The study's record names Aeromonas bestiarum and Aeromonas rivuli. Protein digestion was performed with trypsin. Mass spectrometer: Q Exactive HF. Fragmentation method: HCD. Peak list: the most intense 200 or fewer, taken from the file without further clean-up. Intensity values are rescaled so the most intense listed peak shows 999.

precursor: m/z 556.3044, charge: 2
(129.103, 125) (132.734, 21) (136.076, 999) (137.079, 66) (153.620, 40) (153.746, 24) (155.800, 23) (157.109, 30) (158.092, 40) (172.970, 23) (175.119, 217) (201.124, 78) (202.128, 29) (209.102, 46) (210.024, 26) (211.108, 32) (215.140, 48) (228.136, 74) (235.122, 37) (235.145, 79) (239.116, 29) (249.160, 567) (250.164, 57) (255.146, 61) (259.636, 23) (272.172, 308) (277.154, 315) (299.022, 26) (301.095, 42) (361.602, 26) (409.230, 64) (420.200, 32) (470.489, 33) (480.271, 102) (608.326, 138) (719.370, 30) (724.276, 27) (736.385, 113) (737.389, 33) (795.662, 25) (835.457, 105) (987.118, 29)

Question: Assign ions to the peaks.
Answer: 136.076 Y immonium; 137.079 Y immonium iso1; 157.109 y1-H2O; 158.092 y1-NH3; 175.119 y1; 209.102 int(AH); 228.136 int(VQ); 249.160 a2; 250.164 a2 iso1; 255.146 y2-NH3; 272.172 y2; 277.154 b2; 409.230 y3; 480.271 y4; 608.326 y5; 736.385 y6; 737.389 y6 iso1; 835.457 y7

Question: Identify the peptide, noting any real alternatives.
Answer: LYVQQAHPR (0.99)

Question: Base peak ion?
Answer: m/z 136.076 represents Y immonium, namely the immonium ion of tyrosine.

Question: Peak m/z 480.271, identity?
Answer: m/z 480.271: y4, the last 4 residues (AHPR), charge 1+.

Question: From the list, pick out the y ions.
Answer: y1, y2, y3, y4, y5, y6 and y7.